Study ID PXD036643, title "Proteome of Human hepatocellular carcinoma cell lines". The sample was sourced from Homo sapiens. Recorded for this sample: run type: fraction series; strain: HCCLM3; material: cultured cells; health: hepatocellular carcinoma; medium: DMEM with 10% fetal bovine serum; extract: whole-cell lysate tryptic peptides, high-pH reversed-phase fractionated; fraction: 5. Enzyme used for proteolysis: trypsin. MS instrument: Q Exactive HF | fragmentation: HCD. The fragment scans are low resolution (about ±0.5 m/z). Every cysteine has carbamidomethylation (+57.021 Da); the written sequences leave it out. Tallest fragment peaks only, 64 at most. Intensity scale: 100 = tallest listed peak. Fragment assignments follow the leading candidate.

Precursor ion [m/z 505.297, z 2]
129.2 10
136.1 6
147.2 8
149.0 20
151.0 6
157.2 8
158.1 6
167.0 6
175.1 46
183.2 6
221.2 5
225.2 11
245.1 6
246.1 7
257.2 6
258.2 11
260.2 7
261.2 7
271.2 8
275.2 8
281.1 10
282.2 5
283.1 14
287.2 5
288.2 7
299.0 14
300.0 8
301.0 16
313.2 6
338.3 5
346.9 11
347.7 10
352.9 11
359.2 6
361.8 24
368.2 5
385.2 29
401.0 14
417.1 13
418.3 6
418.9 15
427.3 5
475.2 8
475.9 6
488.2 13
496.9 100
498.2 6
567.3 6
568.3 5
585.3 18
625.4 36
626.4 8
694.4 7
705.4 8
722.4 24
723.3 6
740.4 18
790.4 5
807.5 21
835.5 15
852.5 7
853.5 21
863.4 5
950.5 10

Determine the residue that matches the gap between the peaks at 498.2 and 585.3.
For a gap of 87.1, the match is serine (S), with residue mass 87.0.

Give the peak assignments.
175.1 -> y1, 288.2 -> y2, 625.4 -> y5, 313.2 -> y5++, 740.4 -> y6, 853.5 -> y7, 427.3 -> y7++, 385.2 -> b3, 498.2 -> b4, 585.3 -> b5, 722.4 -> b6, 835.5 -> b7, 157.2 -> y1-H2O, 271.2 -> y2-NH3, 368.2 -> b3-NH3, 567.3 -> b5-H2O, 705.4 -> b6-NH3, 129.2 -> a1, 694.4 -> a6, 807.5 -> a7, 361.8 -> b6++ or y6-H2O++, 626.4 -> y5 13C

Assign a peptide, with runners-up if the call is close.
RLDLSHLR (prob. 99%)

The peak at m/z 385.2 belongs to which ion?
mz=385.2; ion=b3; description=the first 3 residues (RLD), charge 1+

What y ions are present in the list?
y1, y2, y5, y6 and y7.

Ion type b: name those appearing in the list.
b3, b4, b5, b6 and b7.

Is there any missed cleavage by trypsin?
The number of missed sites is 1: after R1.